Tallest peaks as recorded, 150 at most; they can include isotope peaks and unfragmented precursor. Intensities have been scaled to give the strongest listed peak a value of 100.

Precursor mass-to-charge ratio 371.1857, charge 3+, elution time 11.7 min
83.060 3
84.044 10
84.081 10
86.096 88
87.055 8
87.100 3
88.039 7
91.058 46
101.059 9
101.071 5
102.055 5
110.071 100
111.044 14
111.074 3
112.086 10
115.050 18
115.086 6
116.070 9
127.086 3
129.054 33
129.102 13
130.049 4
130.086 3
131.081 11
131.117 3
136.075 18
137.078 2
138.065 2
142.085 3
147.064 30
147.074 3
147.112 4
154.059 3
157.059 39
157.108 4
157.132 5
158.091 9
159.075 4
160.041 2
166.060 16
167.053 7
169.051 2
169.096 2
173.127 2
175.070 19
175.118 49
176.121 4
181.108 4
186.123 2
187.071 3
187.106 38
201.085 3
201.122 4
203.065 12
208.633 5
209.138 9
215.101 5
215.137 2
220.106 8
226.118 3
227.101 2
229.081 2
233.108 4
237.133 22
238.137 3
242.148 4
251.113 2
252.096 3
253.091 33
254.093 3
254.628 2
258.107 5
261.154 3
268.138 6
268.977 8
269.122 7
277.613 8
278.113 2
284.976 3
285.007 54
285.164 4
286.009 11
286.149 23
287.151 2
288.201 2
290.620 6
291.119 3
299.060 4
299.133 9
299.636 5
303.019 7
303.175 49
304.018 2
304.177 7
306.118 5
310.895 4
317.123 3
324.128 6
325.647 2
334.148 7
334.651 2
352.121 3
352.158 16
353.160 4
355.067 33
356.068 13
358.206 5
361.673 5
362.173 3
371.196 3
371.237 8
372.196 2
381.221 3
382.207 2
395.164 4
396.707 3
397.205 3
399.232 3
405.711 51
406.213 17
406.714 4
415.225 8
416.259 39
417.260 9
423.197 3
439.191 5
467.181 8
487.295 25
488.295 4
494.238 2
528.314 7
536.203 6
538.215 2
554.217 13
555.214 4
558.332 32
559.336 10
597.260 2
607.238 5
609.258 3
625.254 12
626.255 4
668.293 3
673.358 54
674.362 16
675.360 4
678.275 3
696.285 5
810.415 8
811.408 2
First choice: SDVHDAALQR (0.99)
Molecular formula: C45H74N16O17; Precursor mass error: -5.9 ppm; Bond coverage: 8 of 9; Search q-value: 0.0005; Taxon: Nitrospira moscoviensis; Measured neutral mass: 1110.535 Da
Fragment matches: 84.044 [Q-NH3 immonium] | 86.096 [L/I immonium] | 87.100 [L/I immonium 13C] | 88.039 [D immonium] | 101.071 [Q immonium] | 110.071 [H immonium] | 111.074 [H immonium 13C] | 112.086 [R-NH3 immonium] | 157.108 [y1-H2O] | 158.091 [y1-NH3] | 159.075 [internal-DA-CO] | 175.070 [a2] | 175.118 [y1] | 176.121 [y1 13C] | 187.071 [internal-DA] | 187.106 [internal-DV-CO] | 203.065 [b2] | 208.633 [y3^2+] | 209.138 [internal-VH-CO] | 215.101 [internal-DV] | 237.133 [internal-VH] | 238.137 [internal-VH 13C] | 242.148 [internal-LQ] | 253.091 [internal-HD] | 254.093 [internal-HD 13C] | 258.107 [internal-DAA] | 277.613 [b5^2+] | 278.113 [b5^2+ 13C] | 285.164 [y2-H2O] | 286.149 [y2-NH3] | 287.151 [y2-NH3 13C] | 303.175 [y2] | 304.177 [y2 13C] | 324.128 [internal-HDA] | 352.158 [internal-DVH] | 353.160 [internal-DVH 13C] | 395.164 [internal-HDAA] | 396.707 [y7-H2O^2+] | 397.205 [y7-H2O^2+ 13C] | 399.232 [y3-NH3] | 405.711 [y7^2+] | 406.213 [y7^2+ 13C] | 406.714 [y7^2+ 13C2] | 416.259 [y3] | 417.260 [y3 13C] | 423.197 [internal-VHDA] | 439.191 [b4] | 487.295 [y4] | 488.295 [y4 13C] | 536.203 [b5-H2O] | 554.217 [b5] | 558.332 [y5] | 559.336 [y5 13C] | 597.260 [a6] | 607.238 [b6-H2O] | 625.254 [b6] | 626.255 [b6 13C] | 668.293 [a7] | 673.358 [y6] | 674.362 [y6 13C] | 675.360 [y6 13C2] | 678.275 [b7-H2O] | 696.285 [b7] | 810.415 [y7]

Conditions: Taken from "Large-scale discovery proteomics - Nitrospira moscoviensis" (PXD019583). The biological source of the sample is Nitrospira moscoviensis. Experimental condition: run type: fraction series; strain: M-1; genome: NZ_CP011801.1; material: cells; medium: NOB mineral salts medium with nitrite; setting: membrane bioreactor, steady state; extract: soluble protein fraction, high pH reversed-phase fractionated; fraction: high pH fraction 1. Proteolysis: trypsin. Instrument used: Q Exactive.